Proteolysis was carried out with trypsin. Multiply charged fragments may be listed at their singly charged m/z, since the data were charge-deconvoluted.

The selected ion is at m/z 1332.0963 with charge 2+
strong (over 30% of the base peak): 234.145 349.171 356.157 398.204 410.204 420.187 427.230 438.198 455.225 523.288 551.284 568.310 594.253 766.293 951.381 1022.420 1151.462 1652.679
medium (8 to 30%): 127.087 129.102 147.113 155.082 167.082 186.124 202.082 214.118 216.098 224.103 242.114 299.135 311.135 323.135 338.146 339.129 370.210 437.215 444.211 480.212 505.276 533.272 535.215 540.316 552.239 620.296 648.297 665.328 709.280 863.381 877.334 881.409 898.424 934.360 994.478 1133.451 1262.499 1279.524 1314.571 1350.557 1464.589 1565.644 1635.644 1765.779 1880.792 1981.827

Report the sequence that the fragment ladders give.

With a charge of 2+, the precursor at m/z 1332.0963 amounts to 2662.178 Da as a neutral molecule.

y series, C-terminal end first, starting from the mass of water plus a proton (19.018):
y1 147.113: +128.095 = K
y2 234.145: +87.032 = S
y3 349.171: +115.026 = D
y4 480.212: +131.041 = M
y5 594.253: +114.041 = N
y6 709.280: +115.027 = D
y(n) 951.381: +242.101 = a gap consistent with N + Q
y(n) 1022.420: +71.039 = A
y(n) 1151.462: +129.042 = E
y(n) 1279.524: +128.062 = Q
y(n) 1350.557: +71.033 = A
y(n) 1464.589: +114.032 = N
y(n) 1565.644: +101.055 = T
y(n) 1652.679: +87.035 = S
y(n) 1765.779: +113.100 = L/I
y(n) 1880.792: +115.013 = D
y(n) 1981.827: +101.035 = T
Taking the last y ion from MH+ leaves 681.36 = a stretch of undetermined residues

From the N-terminus, the b series, with one proton (1.007) as its origin:
b2 155.082: +154.075 = a gap consistent with G + P
b3 242.114: +87.032 = S
b4 356.157: +114.043 = N
b5 455.225: +99.068 = V
b6 568.310: +113.085 = L/I
b(n) 898.424: +330.114 = a stretch of undetermined residues

The complement of y 1981.827 lies 114.06 from b 568.310: N

Putting the steps together: [gap 154.075]SNVLNTDLSTNAQEA[gap 242.101]DNMDSK. This is not a full sequence. Any L could be I.

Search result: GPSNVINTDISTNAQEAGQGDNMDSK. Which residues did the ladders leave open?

GP accounts for the 154.075 gap (calc. 154.074).
GQG accounts for the 242.101 gap (calc. 242.102).
Calculated mass 2662.178 Da; observed 2662.178 Da.

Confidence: 0.99
Annotation: a2 = 127.087 | y1-H2O = 129.102 | y1 = 147.113 | b2 = 155.082 | internal SN = 202.082 | a3 = 214.118 | internal NT = 216.098 | b3-H2O = 224.103 | y2 = 234.145 | b3 = 242.114 | internal PSN = 299.135 | b4-H2O = 338.146 | b4-NH3 = 339.129 | y3 = 349.171 | b4 = 356.157 | internal PSNV = 398.204 | a5 = 427.230 | b5-H2O = 437.215 | b5-NH3 = 438.198 | internal INTD = 444.211 | b5 = 455.225 | y4 = 480.212 | a6 = 540.316 | b6-NH3 = 551.284 | b6 = 568.310 | y5 = 594.253 | b7-NH3 = 665.328 | y6 = 709.280 | y8-NH3 = 877.334 | b9 = 898.424 | y9-NH3 = 934.360 | y9 = 951.381 | b10-NH3 = 994.478 | y10 = 1022.420 | y11-H2O = 1133.451 | y11 = 1151.462 | y12-NH3 = 1262.499 | y12 = 1279.524 | y13 = 1350.557 | y14 = 1464.589 | y15 = 1565.644 | y16-NH3 = 1635.644 | y16 = 1652.679 | y17 = 1765.779 | y18 = 1880.792 | y19 = 1981.827